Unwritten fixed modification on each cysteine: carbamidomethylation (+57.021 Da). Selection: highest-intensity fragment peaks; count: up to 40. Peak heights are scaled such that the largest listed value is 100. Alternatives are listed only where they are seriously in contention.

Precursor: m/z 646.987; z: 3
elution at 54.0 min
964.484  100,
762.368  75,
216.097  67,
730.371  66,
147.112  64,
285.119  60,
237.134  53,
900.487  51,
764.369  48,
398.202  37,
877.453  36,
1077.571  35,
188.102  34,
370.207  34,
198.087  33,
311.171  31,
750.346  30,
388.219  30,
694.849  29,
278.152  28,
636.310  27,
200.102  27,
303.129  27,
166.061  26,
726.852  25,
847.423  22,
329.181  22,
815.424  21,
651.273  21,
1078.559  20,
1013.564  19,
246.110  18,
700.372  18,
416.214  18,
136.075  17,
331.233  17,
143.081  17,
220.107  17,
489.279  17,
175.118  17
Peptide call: SGTGIAAM(+15.99)SVM(+15.99)RPEQIMK [probable, 85%]; else something else [unlikely, 15%]
Elemental formula: C79H139N23O27S3 | Explained intensity: 47% | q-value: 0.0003 | Protein: V-type proton ATPase 16 kDa proteolipid subunit c (ATP6V0C, P27449) | Location: 37-54
Marked peaks:
762.368 → y13^2
216.097 → internal-GTG
730.371 → y13-64^2
147.112 → y1
285.119 → b4-18
398.202 → b5-18
198.087 → internal-GTG-18
388.219 → a5
694.849 → y12-64^2
278.152 → y2
303.129 → b4
726.852 → y12^2
847.423 → y15^2
329.181 → internal-GTGI
815.424 → y15-64^2
246.110 → b3
416.214 → b5

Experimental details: Sample: Homo sapiens. Sample conditions: material: wound fluid; clinical group: fingertip amputation wound; treatment: silicone finger cap. Enzymatic digestion was performed using trypsin. These spectra were measured on Q Exactive HF.